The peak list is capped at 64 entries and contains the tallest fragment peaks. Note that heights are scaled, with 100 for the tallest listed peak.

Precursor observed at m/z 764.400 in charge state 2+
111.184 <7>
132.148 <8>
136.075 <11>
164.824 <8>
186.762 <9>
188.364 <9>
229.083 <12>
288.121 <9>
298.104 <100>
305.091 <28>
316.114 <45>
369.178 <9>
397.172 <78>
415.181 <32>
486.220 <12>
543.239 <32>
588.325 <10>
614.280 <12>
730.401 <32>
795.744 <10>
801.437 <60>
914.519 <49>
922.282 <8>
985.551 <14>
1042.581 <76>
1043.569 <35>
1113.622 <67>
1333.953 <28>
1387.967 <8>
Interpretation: QLENEIQNIRDR
Estimated probability: 90%
Modifications: none; Molecular formula: C62H106N22O23; Calculated monoisotopic mass: 1526.7801 Da; Share of listed intensity explained: 19%; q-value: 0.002; Neutral mass: 1526.785 Da; Residues whose order the peaks leave open: Q1-N4, Q7-R12
Ions assigned: 801.437 y_6 | 914.519 y_7 | 1043.569 y_8 | 614.280 b_5

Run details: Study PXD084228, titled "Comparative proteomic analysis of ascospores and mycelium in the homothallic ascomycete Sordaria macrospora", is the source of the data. Sample organism: Sordaria macrospora. Digestion enzyme: trypsin. The peptide ions were fragmented by HCD; the mass spectrometer was Q Exactive HF.